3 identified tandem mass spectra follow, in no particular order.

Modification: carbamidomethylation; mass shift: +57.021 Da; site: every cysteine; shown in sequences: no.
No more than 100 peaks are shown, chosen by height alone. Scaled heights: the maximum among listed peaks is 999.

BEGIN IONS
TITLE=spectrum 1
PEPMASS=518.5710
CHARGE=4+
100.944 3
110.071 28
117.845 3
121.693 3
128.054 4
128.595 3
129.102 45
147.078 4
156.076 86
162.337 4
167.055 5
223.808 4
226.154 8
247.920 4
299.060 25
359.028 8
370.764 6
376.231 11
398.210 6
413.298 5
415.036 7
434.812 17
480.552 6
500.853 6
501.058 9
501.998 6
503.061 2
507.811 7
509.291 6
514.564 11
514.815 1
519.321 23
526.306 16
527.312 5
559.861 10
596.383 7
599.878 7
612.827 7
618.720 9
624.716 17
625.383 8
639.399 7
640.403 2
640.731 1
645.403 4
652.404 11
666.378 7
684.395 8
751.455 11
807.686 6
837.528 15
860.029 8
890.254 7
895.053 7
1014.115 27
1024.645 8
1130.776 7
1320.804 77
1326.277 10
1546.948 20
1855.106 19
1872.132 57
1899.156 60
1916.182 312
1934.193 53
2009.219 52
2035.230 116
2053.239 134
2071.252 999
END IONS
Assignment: AKKRKKKSYTTPKKNKH
Confidence: highly likely
Lower-ranked matches: none
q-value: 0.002
Protein match: Ubiquitin-ribosomal protein eS31 fusion protein (RPS27A, P62979)
Protein positions: 77-93
Peak annotations: prec (2071.252); b16 (1916.182); y1 (156.076); b11 (1320.804); b16-NH3 (1899.156); y15 (1872.132); Imm-H (110.071); y15-NH3 (1855.106); y15^3+ (624.716); b7^2+ (434.812); y4 (526.306); b14^2+ (837.528); y6^2+ (376.231); y6 (751.455); b9^2+ (559.861); y11^2+ (666.378); internal PKKNK (596.383); b16^3+ (639.399); b6^2+ (370.764); y3 (398.210); internal KKR (413.298); y4 13C (527.312)

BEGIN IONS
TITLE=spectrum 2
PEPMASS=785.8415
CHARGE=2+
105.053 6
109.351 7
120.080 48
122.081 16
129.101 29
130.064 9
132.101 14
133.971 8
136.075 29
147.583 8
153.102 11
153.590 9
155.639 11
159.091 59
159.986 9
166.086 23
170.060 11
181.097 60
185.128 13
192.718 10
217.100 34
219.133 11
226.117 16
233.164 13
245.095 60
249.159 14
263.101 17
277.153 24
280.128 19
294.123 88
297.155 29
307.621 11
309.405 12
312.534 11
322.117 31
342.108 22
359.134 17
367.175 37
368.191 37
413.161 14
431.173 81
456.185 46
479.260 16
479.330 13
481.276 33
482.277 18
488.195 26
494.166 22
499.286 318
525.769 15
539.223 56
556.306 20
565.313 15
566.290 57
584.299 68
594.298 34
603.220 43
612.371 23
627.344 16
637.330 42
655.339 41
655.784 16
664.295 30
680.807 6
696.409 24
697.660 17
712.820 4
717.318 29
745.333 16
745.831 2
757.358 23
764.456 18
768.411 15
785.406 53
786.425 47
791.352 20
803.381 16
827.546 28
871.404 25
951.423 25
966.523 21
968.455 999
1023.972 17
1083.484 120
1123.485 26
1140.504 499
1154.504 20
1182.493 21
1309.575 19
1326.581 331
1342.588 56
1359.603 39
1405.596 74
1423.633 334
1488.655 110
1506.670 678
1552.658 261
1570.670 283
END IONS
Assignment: M[+15.9949]PWGDPNYRSANF
Confidence: almost certain
Lower-ranked matches: none
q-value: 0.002
Protein match: E3 ubiquitin-protein ligase RNF114 (RNF114, Q9Y508)
Protein positions: 179-191
Peak annotations: y8 (968.455); y10 (1140.504); y12 (1423.633); y11 (1326.581); prec (1570.670); y9 (1083.484); b3 (431.173); b12 (1405.596); b2-CH4SO (181.097); b2 (245.095); Imm-W (159.091); b5-CH4SO (539.223); Imm-F (120.080); internal PWGD (456.185); b5 (603.220); b3-CH4SO (367.175); a2 (217.100); y5 (594.298); Imm-Y (136.075); b4 (488.195); y10-NH3 (1123.485); y8-NH3 (951.423); y7 (871.404); y1 (166.086); y6 (757.358); y2 (280.128); y2-NH3 (263.101); internal WGD (359.134); b3-H2O (413.161)

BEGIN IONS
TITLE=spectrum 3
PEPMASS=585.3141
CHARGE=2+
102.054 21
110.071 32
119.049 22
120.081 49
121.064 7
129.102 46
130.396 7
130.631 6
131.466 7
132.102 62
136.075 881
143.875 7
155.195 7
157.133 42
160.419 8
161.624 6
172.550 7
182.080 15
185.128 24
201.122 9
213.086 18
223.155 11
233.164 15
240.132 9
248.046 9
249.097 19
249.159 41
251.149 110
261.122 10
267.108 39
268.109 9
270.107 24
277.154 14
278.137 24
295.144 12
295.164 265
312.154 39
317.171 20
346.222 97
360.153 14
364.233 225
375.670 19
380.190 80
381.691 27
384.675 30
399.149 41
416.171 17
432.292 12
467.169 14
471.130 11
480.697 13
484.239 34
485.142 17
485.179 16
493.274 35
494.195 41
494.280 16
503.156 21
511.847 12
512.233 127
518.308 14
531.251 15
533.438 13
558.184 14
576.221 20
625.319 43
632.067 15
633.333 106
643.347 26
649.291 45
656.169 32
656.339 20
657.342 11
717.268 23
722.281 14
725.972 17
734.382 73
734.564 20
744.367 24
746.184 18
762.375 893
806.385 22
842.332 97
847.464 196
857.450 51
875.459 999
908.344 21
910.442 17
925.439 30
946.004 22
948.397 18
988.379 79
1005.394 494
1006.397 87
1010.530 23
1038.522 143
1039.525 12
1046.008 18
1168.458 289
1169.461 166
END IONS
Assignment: HLLPGDELYL
Confidence: almost certain
Lower-ranked matches: none
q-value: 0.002
Protein match: Acyl-coenzyme A diphosphatase NUDT19 (NUDT19, A8MXV4)
Protein positions: 304-313
Peak annotations: b8 (875.459); b7 (762.375); Imm-Y (136.075); y2 (295.164); b3 (364.233); a8 (847.464); b9 (1038.522); internal PGDEL (512.233); b2 (251.149); b6 (633.333); b3-H2O (346.222); a7 (734.382); y1 (132.102); b8-H2O (857.450); internal PGDE (399.149); Imm-H (110.071); b7^2+ (381.691); internal PGD (270.107); b7-H2O (744.367); a9 (1010.530); y7 (806.385); Imm-E (102.054); b6^2+ (317.171); y2-H2O (277.154); b5 (518.308); b9 13C (1039.525); a2 (223.155)

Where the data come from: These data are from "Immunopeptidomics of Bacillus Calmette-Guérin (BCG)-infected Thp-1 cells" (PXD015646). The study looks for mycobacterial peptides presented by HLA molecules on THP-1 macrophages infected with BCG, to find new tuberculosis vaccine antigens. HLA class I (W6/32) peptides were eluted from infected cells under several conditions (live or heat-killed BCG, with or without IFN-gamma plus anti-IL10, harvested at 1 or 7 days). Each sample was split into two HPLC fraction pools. The workflow contained no protease digestion step. Run on Orbitrap Fusion Lumos.